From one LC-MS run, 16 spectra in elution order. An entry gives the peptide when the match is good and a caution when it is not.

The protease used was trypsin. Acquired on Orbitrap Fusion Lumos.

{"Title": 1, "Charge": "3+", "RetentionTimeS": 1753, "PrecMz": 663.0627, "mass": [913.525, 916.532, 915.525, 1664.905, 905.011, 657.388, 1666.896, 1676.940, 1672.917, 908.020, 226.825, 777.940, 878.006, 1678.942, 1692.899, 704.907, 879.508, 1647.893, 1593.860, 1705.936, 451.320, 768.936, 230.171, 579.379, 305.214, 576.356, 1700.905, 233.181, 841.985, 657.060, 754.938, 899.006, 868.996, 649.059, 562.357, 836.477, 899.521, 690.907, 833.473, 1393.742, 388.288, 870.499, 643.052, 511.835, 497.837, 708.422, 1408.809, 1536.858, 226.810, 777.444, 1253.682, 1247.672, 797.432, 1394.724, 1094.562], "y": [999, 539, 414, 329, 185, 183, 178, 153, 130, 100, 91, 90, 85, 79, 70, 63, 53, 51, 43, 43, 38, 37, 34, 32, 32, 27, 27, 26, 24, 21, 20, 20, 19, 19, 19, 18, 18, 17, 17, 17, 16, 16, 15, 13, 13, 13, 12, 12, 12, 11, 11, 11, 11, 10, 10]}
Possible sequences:
#1 (+304.21)-K(+304.21)REEQEQK(+304.21) (confidence 90%)
Chemical formula: C67[13C]21H150N18[15N]6O26
Calculated mass: 1986.1680 Da
Measured neutral mass: 1986.166 Da
Assignments: intact tag at 305.214 | y1 at 451.320 | b3++ at 511.835 | y2-NH3 at 562.357 | b4++ at 576.356 | y2 at 579.379 | parent-H2O+++ at 657.060 | parent-NH3+++ at 657.388 | b6++ at 704.907 | y3 at 708.422 | b7++ at 768.936 | y4 at 836.477 | y6 at 1094.562 | b6 at 1408.809 | b7 at 1536.858

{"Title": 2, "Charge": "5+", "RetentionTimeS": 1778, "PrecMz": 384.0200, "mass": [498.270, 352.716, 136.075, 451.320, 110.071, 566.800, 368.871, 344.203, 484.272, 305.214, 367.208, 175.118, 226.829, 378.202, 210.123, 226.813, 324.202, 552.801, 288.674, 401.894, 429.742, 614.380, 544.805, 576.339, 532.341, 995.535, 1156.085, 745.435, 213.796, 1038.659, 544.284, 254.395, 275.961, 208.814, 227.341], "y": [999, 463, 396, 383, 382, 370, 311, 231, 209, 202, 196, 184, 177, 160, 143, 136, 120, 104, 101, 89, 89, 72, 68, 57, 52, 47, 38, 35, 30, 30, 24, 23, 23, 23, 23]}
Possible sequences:
#1 (+304.21)-RDPQGHHVAYK(+304.21) (confidence 98%)
Chemical formula: C73[13C]14H136N22[15N]4O22
Calculated mass: 1915.0674 Da
Measured neutral mass: 1915.064 Da
Assignments: immonium H at 110.071 | immonium Y at 136.075 | b2++ at 288.674 | intact tag at 305.214 | b7+++ at 378.202 | b5++ at 429.742 | y1 at 451.320 | b6++ at 498.270 | b7++ at 566.800 | b2 at 576.339 | y2 at 614.380 | b6 at 995.535

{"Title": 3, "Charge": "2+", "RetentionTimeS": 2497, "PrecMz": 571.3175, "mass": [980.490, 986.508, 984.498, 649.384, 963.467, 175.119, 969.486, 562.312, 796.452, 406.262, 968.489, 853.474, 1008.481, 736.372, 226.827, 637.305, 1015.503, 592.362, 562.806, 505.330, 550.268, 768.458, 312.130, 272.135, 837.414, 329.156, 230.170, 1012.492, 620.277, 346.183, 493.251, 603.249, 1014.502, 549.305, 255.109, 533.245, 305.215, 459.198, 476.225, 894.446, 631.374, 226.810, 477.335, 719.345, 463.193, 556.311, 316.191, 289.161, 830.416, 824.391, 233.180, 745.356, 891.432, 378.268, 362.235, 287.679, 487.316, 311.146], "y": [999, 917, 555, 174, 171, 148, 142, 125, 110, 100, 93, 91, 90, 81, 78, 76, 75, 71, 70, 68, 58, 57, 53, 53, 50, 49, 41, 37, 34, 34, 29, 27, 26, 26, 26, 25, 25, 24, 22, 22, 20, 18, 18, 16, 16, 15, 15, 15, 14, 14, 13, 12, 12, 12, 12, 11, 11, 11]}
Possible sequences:
#1 (+304.21)-TVSGFGNR (confidence 99%)
Chemical formula: C43[13C]7H81N13[15N]2O15
Calculated mass: 1140.6212 Da
Measured neutral mass: 1140.620 Da
Assignments: y1 at 175.119 | y2-NH3 at 272.135 | y2 at 289.161 | intact tag at 305.215 | y3-NH3 at 329.156 | y3 at 346.183 | a1 at 378.268 | b1 at 406.262 | y4-NH3 at 476.225 | a2 at 477.335 | b2-H2O at 487.316 | y4 at 493.251 | b2 at 505.330 | y5-NH3 at 533.245 | y5 at 550.268 | parent-H2O++ at 562.312 | parent-NH3++ at 562.806 | b3 at 592.362 | y6-NH3 at 620.277 | b4-H2O at 631.374 | y6 at 637.305 | b4 at 649.384 | y7-NH3 at 719.345 | y7 at 736.372 | a5 at 768.458 | b5 at 796.452 | b6 at 853.474

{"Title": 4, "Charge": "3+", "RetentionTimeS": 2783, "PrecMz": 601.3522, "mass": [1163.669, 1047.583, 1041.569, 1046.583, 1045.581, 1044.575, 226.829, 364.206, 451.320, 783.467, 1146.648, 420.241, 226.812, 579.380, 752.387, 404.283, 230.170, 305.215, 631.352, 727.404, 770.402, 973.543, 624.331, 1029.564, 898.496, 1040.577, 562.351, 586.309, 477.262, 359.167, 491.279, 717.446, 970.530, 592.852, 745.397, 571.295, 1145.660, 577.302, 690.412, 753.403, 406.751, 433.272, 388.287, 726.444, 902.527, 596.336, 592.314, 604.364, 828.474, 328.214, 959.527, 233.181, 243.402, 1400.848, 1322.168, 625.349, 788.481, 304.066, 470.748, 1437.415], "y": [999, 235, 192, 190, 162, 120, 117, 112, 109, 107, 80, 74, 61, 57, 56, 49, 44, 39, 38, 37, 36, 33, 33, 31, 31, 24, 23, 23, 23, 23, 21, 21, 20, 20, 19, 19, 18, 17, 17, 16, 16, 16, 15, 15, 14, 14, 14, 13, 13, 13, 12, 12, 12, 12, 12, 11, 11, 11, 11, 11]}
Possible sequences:
#1 (+304.21)-VHADIPSAQQK(+304.21) (confidence 90%)
Chemical formula: C67[13C]14H134N18[15N]4O23
Calculated mass: 1801.0343 Da
Measured neutral mass: 1801.035 Da
Assignments: intact tag at 305.215 | b4++ at 364.206 | b1 at 404.283 | y1 at 451.320 | y2-NH3 at 562.351 | y2 at 579.380 | y9++ at 631.352 | y3-NH3 at 690.412 | b4 at 727.404

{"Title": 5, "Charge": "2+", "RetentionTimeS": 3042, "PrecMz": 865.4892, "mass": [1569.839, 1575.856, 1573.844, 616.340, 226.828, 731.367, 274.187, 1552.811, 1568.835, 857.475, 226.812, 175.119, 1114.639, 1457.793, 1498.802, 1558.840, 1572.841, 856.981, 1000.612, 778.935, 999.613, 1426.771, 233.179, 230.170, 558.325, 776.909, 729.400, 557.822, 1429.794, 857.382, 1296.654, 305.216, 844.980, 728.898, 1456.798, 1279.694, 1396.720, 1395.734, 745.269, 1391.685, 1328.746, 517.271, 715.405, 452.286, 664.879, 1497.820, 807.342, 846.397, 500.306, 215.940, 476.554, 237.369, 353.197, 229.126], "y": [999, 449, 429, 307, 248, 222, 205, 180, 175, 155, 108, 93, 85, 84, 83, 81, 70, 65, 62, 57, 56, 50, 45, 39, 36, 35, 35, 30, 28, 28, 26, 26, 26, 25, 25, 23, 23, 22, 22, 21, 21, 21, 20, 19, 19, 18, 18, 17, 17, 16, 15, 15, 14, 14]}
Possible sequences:
#1 (+304.21)-FK(+304.21)DDVNEVR (confidence 99%)
Chemical formula: C64[13C]14H126N16[15N]4O23
Calculated mass: 1728.9656 Da
Measured neutral mass: 1728.964 Da
Assignments: y1 at 175.119 | y2 at 274.187 | intact tag at 305.216 | b1 at 452.286 | y4 at 517.271 | b4++ at 557.822 | b4++ M+1 at 558.325 | y5 at 616.340 | b7++ at 728.898 | b7++ M+1 at 729.400 | y6 at 731.367 | y7 at 846.397 | parent-NH3++ at 856.981 | b3 at 999.613 | b3 M+1 at 1000.612 | b4 at 1114.639 | b7 at 1456.798

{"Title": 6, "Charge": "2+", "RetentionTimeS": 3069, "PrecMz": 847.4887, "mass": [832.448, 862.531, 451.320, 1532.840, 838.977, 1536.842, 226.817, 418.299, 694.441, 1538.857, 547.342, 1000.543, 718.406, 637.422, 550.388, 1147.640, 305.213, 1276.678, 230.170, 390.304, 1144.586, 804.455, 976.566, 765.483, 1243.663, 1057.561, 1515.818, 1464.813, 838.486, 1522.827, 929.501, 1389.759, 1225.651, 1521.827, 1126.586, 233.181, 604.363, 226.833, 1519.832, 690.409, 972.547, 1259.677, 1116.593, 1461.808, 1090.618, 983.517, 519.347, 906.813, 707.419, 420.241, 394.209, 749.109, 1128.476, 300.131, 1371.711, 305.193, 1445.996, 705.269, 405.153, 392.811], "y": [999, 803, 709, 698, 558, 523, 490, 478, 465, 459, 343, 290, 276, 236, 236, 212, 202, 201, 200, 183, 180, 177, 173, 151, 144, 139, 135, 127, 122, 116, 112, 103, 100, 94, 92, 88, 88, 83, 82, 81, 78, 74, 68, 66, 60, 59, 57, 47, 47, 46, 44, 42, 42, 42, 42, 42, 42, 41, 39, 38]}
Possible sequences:
#1 (+304.21)-LEGNNPAGSVK(+304.21) (confidence 99%)
Chemical formula: C61[13C]14H126N16[15N]4O23
Calculated mass: 1692.9656 Da
Measured neutral mass: 1692.963 Da
Assignments: intact tag at 305.213 | a1 at 390.304 | b1 at 418.299 | y1 at 451.320 | a2 at 519.347 | b2 at 547.342 | y2 at 550.388 | b3 at 604.363 | y3 at 637.422 | a4 at 690.409 | y4 at 694.441 | b4 at 718.406 | y5 at 765.483 | a5 at 804.455 | b5 at 832.448 | parent-H2O++ at 838.486 | parent-NH3++ at 838.977 | y6 at 862.531 | b6 at 929.501 | a7 at 972.547 | y7 at 976.566 | b7-NH3 at 983.517 | b7 at 1000.543 | b8 at 1057.561 | y8 at 1090.618 | a9 at 1116.593 | b9-H2O at 1126.586 | b9 at 1144.586 | y9 at 1147.640 | b10-H2O at 1225.651 | b10 at 1243.663 | y10 at 1276.678

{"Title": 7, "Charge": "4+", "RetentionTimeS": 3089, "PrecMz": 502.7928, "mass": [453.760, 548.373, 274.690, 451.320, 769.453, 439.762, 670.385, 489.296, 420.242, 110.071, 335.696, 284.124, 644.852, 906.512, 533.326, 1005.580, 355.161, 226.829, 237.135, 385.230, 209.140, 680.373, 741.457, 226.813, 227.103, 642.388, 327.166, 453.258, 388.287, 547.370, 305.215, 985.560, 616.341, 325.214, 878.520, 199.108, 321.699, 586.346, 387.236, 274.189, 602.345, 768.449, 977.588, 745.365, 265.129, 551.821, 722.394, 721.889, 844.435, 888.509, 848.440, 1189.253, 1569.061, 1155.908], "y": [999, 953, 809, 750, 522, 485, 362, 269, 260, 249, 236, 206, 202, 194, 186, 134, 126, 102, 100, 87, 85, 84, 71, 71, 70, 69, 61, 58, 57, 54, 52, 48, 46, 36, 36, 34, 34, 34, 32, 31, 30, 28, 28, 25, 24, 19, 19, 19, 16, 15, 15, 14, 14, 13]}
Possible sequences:
#1 (+304.21)-DIHVHVPEGATPK(+304.21) (confidence 99%)
Chemical formula: C78[13C]14H148N20[15N]4O25
Calculated mass: 2007.1399 Da
Measured neutral mass: 2007.142 Da
Assignments: immonium H at 110.071 | internal-TP at 199.108 | internal-HV-CO at 209.140 | internal-PE at 227.103 | internal-HV at 237.135 | y2++ at 274.690 | internal-PEG at 284.124 | intact tag at 305.215 | y3++ at 325.214 | internal-GATP at 327.166 | b3++ at 335.696 | internal-PEGA at 355.161 | b4++ at 385.230 | b1 at 420.242 | y1 at 451.320 | b5++ at 453.760 | b2 at 533.326 | y2 at 548.373 | b7++ at 551.821 | b8++ at 616.341 | a3 at 642.388 | b9++ at 644.852 | b3 at 670.385 | b10++ at 680.373 | b11-H2O++ at 721.889 | b11-H2O++ M+1 at 722.394 | a4 at 741.457 | b4 at 769.453 | a5 at 878.520 | b5-H2O at 888.509 | b5 at 906.512 | a6 at 977.588 | y7-H2O at 985.560 | b6 at 1005.580

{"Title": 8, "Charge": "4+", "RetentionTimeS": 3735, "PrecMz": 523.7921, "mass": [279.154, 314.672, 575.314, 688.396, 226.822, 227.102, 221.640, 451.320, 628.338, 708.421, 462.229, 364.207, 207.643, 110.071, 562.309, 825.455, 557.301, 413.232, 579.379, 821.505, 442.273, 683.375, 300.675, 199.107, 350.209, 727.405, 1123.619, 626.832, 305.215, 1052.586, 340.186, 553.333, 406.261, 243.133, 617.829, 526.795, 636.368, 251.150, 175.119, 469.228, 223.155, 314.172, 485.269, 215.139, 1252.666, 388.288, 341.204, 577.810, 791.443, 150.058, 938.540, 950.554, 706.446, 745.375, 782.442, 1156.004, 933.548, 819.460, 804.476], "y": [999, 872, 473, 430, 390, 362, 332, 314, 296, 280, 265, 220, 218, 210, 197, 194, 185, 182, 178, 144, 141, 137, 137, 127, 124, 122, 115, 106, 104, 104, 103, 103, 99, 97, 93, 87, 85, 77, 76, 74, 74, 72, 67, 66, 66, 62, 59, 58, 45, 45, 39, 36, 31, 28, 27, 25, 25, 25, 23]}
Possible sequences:
#1 (+304.21)-HDAVLEAGGLHIIGTER (confidence 99%)
Chemical formula: C85[13C]7H151N25[15N]2O28
Calculated mass: 2091.1397 Da
Measured neutral mass: 2091.139 Da
Assignments: immonium H at 110.071 | y1 at 175.119 | internal-LE-CO at 215.139 | b1++ at 221.640 | internal-LH-CO at 223.155 | internal-LE at 243.133 | internal-LH at 251.150 | b2++ at 279.154 | intact tag at 305.215 | internal-LEA at 314.172 | b3++ at 314.672 | b4++ at 364.207 | y7++ at 413.232 | b1 at 442.273 | y4 at 462.229 | b6++ at 485.269 | y10++ at 526.795 | b2 at 557.301 | y11++ at 562.309 | y5 at 575.314 | b9++ at 577.810 | y12-H2O++ at 617.829 | y12++ at 626.832 | b3 at 628.338 | y13++ at 683.375 | y6 at 688.396 | b4 at 727.405 | y7 at 825.455 | y8 at 938.540 | y10 at 1052.586 | y11 at 1123.619 | y12 at 1252.666

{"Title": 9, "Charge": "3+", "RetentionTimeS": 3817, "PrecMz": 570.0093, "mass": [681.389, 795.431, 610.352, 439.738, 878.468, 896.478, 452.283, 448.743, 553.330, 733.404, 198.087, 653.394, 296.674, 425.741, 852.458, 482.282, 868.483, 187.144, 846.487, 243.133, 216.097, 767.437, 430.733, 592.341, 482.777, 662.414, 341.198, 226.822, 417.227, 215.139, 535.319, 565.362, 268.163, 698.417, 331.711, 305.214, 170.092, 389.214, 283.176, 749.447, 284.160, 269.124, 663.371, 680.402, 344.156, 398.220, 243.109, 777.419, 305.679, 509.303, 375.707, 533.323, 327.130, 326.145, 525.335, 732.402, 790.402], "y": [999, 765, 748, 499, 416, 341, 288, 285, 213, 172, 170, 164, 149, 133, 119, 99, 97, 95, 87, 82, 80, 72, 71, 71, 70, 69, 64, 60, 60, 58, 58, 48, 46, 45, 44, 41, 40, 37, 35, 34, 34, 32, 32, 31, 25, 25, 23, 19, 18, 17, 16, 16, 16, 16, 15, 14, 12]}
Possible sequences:
#1 (+304.21)-VEAEIISPNK(+304.21) (confidence 90%)
Chemical formula: C64[13C]14H132N14[15N]4O23
Calculated mass: 1707.0064 Da
Measured neutral mass: 1707.006 Da
Assignments: intact tag at 305.214 | y3++ at 331.711 | b2 at 533.323 | y2 at 565.362 | y3 at 662.414 | b4 at 733.404 | y4 at 749.447 | b5 at 846.487

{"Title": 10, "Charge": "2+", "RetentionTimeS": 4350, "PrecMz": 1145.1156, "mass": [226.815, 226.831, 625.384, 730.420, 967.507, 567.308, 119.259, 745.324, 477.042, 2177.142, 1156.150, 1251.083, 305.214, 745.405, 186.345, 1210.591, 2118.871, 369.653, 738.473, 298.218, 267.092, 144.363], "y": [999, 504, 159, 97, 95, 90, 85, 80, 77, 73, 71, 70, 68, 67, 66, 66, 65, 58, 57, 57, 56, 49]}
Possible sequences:
#1 (+304.21)-FDTIADNENLNISSK(+304.21) (confidence 90%)
Chemical formula: C87[13C]14H163N21[15N]4O34
Calculated mass: 2288.2145 Da
Measured neutral mass: 2288.217 Da
Assignments: intact tag at 305.214 | b2 at 567.308 | y3 at 625.384 | y4 at 738.473 | b6 at 967.507 | b8 at 1210.591

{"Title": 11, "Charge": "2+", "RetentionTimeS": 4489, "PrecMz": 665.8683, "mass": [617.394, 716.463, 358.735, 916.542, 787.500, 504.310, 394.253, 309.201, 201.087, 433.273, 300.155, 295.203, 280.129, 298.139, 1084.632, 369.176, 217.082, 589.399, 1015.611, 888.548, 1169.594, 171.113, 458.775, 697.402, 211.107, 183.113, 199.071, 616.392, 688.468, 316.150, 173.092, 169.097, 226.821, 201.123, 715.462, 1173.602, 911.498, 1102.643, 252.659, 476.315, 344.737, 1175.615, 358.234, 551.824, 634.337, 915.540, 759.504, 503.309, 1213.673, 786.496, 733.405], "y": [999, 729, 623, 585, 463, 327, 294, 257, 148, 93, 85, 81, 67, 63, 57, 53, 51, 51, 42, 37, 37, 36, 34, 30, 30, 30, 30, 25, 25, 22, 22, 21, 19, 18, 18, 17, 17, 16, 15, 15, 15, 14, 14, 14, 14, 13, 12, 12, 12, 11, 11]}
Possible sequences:
#1 (+304.21)-DVDVLYFR (confidence 90%)
Chemical formula: C56[13C]7H96N12[15N]2O17
Calculated mass: 1329.7253 Da
Measured neutral mass: 1329.722 Da
Assignments: b3 at 634.337 | y5 at 697.402 | b4 at 733.405 | y7 at 911.498

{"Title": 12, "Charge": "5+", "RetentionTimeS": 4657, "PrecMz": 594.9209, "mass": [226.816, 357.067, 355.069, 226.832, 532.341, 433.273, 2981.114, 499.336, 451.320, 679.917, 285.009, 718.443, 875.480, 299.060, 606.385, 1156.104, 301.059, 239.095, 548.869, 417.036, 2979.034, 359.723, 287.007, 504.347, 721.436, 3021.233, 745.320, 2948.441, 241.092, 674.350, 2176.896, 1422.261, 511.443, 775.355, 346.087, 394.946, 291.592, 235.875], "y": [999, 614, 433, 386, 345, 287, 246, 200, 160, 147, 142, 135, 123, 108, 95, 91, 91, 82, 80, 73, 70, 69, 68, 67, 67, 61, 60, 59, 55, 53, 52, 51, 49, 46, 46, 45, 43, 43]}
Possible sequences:
#1 (+304.21)-QVIDDM(+15.99)ATDATMFDVNK(+304.21)K(+304.21) (confidence 55%)
#2 (+304.21)-QVIDDMATDATM(+15.99)FDVNK(+304.21)K(+304.21) (confidence 30%)
Measured neutral mass: 2969.568 Da
Assignments, taking the likeliest candidate: b1 at 433.273 | y1 at 451.320 | y3++ at 499.336 | a2 at 504.347 | b2 at 532.341 | y4++ at 548.869 | y5++ at 606.385 | y6++ at 679.917 | b5 at 875.480

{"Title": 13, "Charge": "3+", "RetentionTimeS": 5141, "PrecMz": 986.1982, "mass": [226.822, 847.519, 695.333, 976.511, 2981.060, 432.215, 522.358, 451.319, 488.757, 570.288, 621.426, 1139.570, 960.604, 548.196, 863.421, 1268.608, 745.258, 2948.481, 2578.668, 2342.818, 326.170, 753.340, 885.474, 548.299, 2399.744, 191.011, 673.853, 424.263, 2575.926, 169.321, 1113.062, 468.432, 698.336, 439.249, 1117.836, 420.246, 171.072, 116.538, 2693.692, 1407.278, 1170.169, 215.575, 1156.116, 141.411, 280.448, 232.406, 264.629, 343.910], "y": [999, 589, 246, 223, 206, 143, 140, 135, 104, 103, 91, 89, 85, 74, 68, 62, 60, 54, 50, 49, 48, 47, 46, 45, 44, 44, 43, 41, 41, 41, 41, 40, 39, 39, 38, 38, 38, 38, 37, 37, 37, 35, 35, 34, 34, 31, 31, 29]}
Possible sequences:
#1 (+304.21)-DQM(+15.99)PALYEGSEITGALLPEVAK(+304.21) (confidence 99%)
Chemical formula: C119[13C]14H216N26[15N]4O42S
Calculated mass: 2955.5760 Da
Measured neutral mass: 2955.573 Da
Assignments: internal-PEV at 326.170 | y5++ at 424.263 | y1 at 451.319 | y2 at 522.358 | b2 at 548.299 | y3 at 621.426 | b3 at 695.333 | y5 at 847.519 | b5 at 863.421 | y6 at 960.604 | b6 at 976.511 | b7 at 1139.570 | b8 at 1268.608

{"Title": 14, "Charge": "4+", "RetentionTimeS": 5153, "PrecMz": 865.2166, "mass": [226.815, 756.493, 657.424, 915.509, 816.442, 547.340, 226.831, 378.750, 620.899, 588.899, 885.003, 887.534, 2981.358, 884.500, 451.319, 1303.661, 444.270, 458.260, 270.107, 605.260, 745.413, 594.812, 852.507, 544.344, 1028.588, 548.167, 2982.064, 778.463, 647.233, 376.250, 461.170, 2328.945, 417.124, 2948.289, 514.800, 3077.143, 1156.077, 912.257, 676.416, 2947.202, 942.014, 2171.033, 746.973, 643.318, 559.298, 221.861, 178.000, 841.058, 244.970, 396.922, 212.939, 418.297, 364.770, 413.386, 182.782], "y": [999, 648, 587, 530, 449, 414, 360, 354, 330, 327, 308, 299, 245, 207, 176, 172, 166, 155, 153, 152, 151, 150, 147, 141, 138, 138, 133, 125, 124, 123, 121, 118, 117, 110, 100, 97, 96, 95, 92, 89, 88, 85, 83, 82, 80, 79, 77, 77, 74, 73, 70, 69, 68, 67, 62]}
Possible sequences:
#1 (+304.21)-IEPGDVLVTDMTDPDWEPIM(+15.99)K(+304.21)K(+304.21) (confidence 90%)
Chemical formula: C136[13C]21H252N28[15N]6O47S2
Calculated mass: 3456.8342 Da
Measured neutral mass: 3456.837 Da
Assignments: internal-PGD at 270.107 | b1 at 418.297 | y1 at 451.319 | b2 at 547.340 | y5-CH4SO++ at 588.899 | y5++ at 620.899 | y6-H2O++ at 676.416 | y7++ at 778.463 | b5 at 816.442 | y9++ at 884.500 | y9++ M+1 at 885.003 | b6 at 915.509 | y10++ at 942.014 | b7 at 1028.588

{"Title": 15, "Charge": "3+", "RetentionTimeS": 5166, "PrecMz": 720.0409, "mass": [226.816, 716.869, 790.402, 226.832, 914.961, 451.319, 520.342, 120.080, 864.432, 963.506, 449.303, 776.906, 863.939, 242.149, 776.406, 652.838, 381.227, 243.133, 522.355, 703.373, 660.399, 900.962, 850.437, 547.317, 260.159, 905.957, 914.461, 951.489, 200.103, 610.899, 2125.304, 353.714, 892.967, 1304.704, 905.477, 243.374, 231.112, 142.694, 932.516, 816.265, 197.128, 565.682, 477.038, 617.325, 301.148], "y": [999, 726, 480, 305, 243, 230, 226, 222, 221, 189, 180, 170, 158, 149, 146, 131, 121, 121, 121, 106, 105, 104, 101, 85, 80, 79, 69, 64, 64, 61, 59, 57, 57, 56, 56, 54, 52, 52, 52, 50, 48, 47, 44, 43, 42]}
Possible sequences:
#1 (+304.21)-TADEALRDGAQFFTAQL (confidence 99%)
Chemical formula: C89[13C]7H149N23[15N]2O31
Calculated mass: 2157.1027 Da
Measured neutral mass: 2157.101 Da
Assignments: immonium F at 120.080 | y2-H2O at 242.149 | y2-NH3 at 243.133 | y2 at 260.159 | internal-TAQ at 301.148 | a2 at 449.303 | b9++ at 617.325 | b10++ at 652.838 | b11++ at 716.869 | b12++ at 790.402 | b13++ at 863.939 | b6 at 905.477 | b14-NH3++ at 905.957 | b14++ at 914.461

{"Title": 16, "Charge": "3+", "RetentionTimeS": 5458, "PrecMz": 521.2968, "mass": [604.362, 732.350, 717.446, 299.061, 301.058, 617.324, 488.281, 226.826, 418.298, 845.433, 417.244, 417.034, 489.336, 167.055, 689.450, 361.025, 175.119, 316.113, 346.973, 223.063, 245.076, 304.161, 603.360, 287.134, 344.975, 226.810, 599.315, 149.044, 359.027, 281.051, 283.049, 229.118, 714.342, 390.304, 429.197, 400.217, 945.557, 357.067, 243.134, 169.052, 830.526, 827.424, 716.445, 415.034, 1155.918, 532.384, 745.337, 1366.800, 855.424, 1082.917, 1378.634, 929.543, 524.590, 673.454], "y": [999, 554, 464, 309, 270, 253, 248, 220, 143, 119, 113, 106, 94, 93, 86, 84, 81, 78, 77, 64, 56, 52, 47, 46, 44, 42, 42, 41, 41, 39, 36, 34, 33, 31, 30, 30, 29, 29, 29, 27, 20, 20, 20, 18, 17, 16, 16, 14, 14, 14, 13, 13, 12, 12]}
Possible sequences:
#1 (+304.21)-LADLLDEALER (confidence 99%)
Chemical formula: C62[13C]7H117N15[15N]2O23
Calculated mass: 1560.8684 Da
Measured neutral mass: 1560.869 Da
Assignments: y1 at 175.119 | internal-DL at 229.118 | internal-LE at 243.134 | internal-DE at 245.076 | y2-NH3 at 287.134 | y2 at 304.161 | internal-DEA at 316.113 | a1 at 390.304 | y3-NH3 at 400.217 | y3 at 417.244 | b1 at 418.298 | internal-LDEA at 429.197 | y4 at 488.281 | b2 at 489.336 | y5-H2O at 599.315 | b3 at 604.362 | y5 at 617.324 | a4 at 689.450 | y6-H2O at 714.342 | b4 at 717.446 | y6 at 732.350 | y7-H2O at 827.424 | b5 at 830.526 | y7 at 845.433 | b6 at 945.557